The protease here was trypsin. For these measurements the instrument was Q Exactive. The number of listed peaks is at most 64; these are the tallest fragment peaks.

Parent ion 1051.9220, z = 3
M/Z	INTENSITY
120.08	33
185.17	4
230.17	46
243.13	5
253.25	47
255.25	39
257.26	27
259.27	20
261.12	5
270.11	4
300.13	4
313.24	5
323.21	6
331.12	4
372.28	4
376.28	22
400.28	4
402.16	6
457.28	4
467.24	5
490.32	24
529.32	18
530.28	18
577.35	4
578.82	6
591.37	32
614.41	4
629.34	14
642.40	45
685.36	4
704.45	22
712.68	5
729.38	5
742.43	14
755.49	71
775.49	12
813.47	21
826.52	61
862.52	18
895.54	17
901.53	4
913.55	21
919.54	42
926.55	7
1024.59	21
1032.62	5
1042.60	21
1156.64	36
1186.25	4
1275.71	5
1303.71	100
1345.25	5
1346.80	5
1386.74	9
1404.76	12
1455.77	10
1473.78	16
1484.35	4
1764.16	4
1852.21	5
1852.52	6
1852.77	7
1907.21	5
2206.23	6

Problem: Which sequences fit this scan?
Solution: (tmt)-GIELIASENFTSFAVIEALGSALTNK(tmt)
Posterior probability: 99%

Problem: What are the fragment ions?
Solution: 120.08 (Imm-F), 230.17 (tag ion), 243.13 (internal IE), 331.12 (internal SEN), 372.28 (a2), 376.28 (y1), 400.28 (b2), 402.16 (internal ASEN), 490.32 (y2), 529.32 (b3), 591.37 (y3), 614.41 (a4), 642.40 (b4), 704.45 (y4), 755.49 (b5), 775.49 (y5), 826.52 (b6), 862.52 (y6), 895.54 (b7-H2O), 901.53 (y7-H2O), 913.55 (b7), 919.54 (y7), 1024.59 (b8-H2O), 1032.62 (y8), 1042.60 (b8), 1156.64 (b9), 1275.71 (a10), 1303.71 (b10), 1386.74 (b11-H2O), 1404.76 (b11), 1473.78 (b12-H2O)

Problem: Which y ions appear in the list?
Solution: y1, y2, y3, y4, y5, y6, y7 and y8.

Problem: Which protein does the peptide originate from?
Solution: Serine hydroxymethyltransferase (KIW84_052968, A0A9D4WP21, Pisum sativum), residues 33 to 58 (other genes whose proteins hold it: 1).